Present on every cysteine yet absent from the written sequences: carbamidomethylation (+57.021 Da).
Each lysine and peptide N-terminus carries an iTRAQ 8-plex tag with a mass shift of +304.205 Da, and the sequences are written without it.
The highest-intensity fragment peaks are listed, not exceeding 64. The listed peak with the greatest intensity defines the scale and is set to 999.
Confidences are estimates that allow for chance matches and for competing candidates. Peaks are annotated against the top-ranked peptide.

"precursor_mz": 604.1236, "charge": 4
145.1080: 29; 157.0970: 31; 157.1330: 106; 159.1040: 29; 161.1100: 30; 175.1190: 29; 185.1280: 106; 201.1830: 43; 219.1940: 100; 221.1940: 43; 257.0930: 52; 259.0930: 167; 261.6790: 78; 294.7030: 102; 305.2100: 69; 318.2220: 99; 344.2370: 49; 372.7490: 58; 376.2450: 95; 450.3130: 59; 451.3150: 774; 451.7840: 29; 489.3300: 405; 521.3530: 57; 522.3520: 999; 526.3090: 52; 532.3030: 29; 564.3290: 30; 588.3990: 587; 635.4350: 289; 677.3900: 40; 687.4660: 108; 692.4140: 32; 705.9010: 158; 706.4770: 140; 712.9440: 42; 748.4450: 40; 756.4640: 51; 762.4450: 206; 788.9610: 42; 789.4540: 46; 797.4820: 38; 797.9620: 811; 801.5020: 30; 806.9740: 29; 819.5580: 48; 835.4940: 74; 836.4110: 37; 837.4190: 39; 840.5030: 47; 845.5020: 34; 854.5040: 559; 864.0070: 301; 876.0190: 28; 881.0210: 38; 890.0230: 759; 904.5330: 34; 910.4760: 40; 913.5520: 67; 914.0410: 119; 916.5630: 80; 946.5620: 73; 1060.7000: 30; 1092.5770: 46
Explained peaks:
451.3150 → y1
522.3520 → y2
261.6790 → y2^2
635.4350 → y3
318.2220 → y3^2
706.4770 → y4
819.5580 → y5
1060.7000 → y8
712.9440 → y12^2
756.4640 → y13^2
806.9740 → y14^2
835.4940 → y15^2
864.0070 → y16^2
376.2450 → b1
489.3300 → b2
588.3990 → b3
687.4660 → b4
801.5020 → b6
677.3900 → b12^2
705.9010 → b13^2
762.4450 → b14^2
797.9620 → b15^2
854.5040 → b16^2
890.0230 → b17^2
946.5620 → b18^2
904.5330 → y17-18^2
788.9610 → b15-18^2
845.5020 → b16-18^2
881.0210 → b17-18^2
157.0970 → int VG
157.1330 → int IA-28
185.1280 → int IA
305.2100 → tag ion
Leading candidate: ALVVGGTSGIGHGIALALAK
Reliability: confident
Next best: nothing close
Molecular formula: C95[13C]14H189N29[15N]2O29
Calculated mass: 2412.4678 Da
Precursor error: -1.0 ppm
Share of listed intensity explained: 81%
Bonds covered: 16 of 19
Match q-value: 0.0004
Protein match: Uncharacterized protein (PTTT1_LOCUS45927, A0A8J9TWR1)
Taxon: Phaeodactylum tricornutum
Observed mass: 2412.465 Da
Order taken from the database: G9-H12

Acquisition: The specimen is from Phaeodactylum tricornutum. Sample conditions: material: cells. Protease used: trypsin. Instrument = LTQ Orbitrap Velos.